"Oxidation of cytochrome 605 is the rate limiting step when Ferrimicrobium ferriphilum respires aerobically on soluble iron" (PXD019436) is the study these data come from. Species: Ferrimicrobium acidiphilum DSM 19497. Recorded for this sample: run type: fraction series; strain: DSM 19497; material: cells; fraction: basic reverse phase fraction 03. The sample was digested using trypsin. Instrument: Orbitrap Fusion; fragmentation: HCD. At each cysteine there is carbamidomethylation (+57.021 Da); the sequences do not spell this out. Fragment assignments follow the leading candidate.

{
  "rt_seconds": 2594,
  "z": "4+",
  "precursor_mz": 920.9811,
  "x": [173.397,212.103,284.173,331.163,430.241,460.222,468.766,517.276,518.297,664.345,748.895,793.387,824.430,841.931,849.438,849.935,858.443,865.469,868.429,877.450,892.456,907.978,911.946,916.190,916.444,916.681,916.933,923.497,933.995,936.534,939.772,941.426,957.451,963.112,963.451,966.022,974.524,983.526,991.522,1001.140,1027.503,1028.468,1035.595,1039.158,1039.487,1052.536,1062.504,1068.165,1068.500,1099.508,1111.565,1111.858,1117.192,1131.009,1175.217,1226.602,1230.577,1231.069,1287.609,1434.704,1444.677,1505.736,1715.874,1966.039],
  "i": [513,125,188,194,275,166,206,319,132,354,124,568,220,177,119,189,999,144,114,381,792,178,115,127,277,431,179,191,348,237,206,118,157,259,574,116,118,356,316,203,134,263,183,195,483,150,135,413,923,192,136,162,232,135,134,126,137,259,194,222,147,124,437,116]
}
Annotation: 430.241 = y4+, 468.766 = b10++, 517.276 = y5+, 518.297 = b11++, 664.345 = y6+, 748.895 = b16++, 793.387 = y7+, 841.931 = b17++, 849.438 = y17-H2O++, 849.935 = y17-NH3++, 858.443 = y17++, 877.450 = b18++, 892.456 = y8+, 907.978 = y18++, 933.995 = b19++, 936.534 = b10+, 974.524 = b20-H2O++, 983.526 = b20++, 991.522 = y9+, 1035.595 = b11+, 1434.704 = y14+, 1505.736 = y15+, 1715.874 = y17+, 1966.039 = b20+
Peptide candidates:
- GRPVASPSLAVSSTGEWALVPLAGGNSQVVEFSPTGR, high, 90%
Elemental formula: C162H258N46O52
Error: -0.1 ppm
Explained intensity: 44%
Species: Ferrimicrobium acidiphilum
Order not fixed by the main ion series: G1-A10, S12-E16, P21-L22, G24-Q28, P34-R37